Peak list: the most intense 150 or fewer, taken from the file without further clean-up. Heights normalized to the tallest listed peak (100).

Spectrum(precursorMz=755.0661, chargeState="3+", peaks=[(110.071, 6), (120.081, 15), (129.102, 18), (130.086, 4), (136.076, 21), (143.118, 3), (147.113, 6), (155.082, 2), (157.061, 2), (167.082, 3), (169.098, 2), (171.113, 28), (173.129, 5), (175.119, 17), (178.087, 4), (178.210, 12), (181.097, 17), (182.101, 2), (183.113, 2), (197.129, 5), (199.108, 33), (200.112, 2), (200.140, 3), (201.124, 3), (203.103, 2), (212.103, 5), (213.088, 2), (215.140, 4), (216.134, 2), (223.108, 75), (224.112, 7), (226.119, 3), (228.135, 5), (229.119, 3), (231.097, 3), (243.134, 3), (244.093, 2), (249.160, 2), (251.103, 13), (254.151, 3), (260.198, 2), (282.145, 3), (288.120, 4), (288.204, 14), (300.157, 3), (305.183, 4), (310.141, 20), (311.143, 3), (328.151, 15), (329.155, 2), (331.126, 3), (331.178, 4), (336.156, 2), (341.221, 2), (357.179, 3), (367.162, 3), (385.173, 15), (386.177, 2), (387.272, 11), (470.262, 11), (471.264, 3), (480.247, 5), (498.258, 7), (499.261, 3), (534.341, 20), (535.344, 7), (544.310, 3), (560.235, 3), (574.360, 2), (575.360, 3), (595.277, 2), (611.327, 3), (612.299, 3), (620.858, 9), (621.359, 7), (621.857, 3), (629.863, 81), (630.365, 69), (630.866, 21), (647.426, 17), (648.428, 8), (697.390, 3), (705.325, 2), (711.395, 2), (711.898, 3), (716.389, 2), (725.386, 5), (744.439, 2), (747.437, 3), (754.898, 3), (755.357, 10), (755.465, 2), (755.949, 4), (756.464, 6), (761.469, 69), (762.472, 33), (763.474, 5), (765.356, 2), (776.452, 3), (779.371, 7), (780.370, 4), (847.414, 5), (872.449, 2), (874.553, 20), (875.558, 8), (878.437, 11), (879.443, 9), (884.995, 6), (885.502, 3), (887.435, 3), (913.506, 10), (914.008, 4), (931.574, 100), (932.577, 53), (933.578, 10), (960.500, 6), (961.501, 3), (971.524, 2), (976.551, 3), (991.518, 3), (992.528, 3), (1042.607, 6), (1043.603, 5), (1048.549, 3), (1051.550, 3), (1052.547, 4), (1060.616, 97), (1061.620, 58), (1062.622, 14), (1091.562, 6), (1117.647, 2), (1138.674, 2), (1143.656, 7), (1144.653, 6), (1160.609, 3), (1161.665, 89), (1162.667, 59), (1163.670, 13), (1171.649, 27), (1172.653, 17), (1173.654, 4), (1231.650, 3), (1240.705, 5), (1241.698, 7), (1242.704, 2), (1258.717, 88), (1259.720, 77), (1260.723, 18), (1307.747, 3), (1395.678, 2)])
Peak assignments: imm F at 120.081 | imm Y at 136.076 | internal GI-28 at 143.118 | internal GI at 171.113 | y1 at 175.119 | internal PT-18 at 181.097 | internal PT-18 isotope at 182.101 | internal PT at 199.108 | internal PT isotope at 200.112 | internal LN-28 at 200.140 | internal TE-28 at 203.103 | internal TE-18 at 213.088 | internal SY-28 at 223.108 | internal SY-28 isotope at 224.112 | internal LN at 228.135 | a2 at 229.119 | internal TE at 231.097 | internal SY at 251.103 | internal EGI-18 at 282.145 | internal TEG at 288.120 | y2 at 288.204 | internal EGI at 300.157 | internal PTE-18 at 310.141 | internal PTE-18 isotope at 311.143 | internal PTE at 328.151 | internal PTE isotope at 329.155 | internal INL at 341.221 | internal PTEG at 385.173 | internal PTEG isotope at 386.177 | y3 at 387.272 | internal LNRS at 471.264 | internal PTEGI at 498.258 | internal DLNR at 499.261 | y4 at 534.341 | y4 isotope at 535.344 | internal PTEGIN at 612.299 | y11-18^2+ at 620.858 | y11-18^2+ isotope at 621.359 | y11-18^2+ 2nd isotope at 621.857 | y11^2+ at 629.863 | y11^2+ isotope at 630.365 | y11^2+ 2nd isotope at 630.866 | y5 at 647.426 | y5 isotope at 648.428 | y12^2+ at 711.395 | y12^2+ isotope at 711.898 | y6-17 at 744.439 | y6 at 761.469 | y6 isotope at 762.472 | y6 2nd isotope at 763.474 | y7 at 874.553 | y7 isotope at 875.558 | y8 at 931.574 | y8 isotope at 932.577 | y8 2nd isotope at 933.578 | y9-18 at 1042.607 | y9-18 isotope at 1043.603 | y18-18^2+ at 1052.547 | y9 at 1060.616 | y9 isotope at 1061.620 | y9 2nd isotope at 1062.622 | y10-18 at 1143.656 | y10-18 isotope at 1144.653 | y10 at 1161.665 | y10 isotope at 1162.667 | y10 2nd isotope at 1163.670 | y11-18 at 1240.705 | y11-17 at 1241.698 | y11-17 isotope at 1242.704 | y11 at 1258.717 | y11 isotope at 1259.720 | y11 2nd isotope at 1260.723
Putative IDs:
#1 [Acetyl]-VDDLNRSYPTEGINLFVLR (confidence 99%)
Modifications: acetylation on the N-terminus | Formula: C101H159N27O32 | Precursor mass error: +5.3 ppm | Explained intensity: 80% | Measured neutral mass: 2262.176 Da | Order not shown by the fragments: V1-S7

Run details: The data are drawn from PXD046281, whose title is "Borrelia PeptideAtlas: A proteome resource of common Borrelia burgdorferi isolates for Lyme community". Species sampled: Borreliella burgdorferi.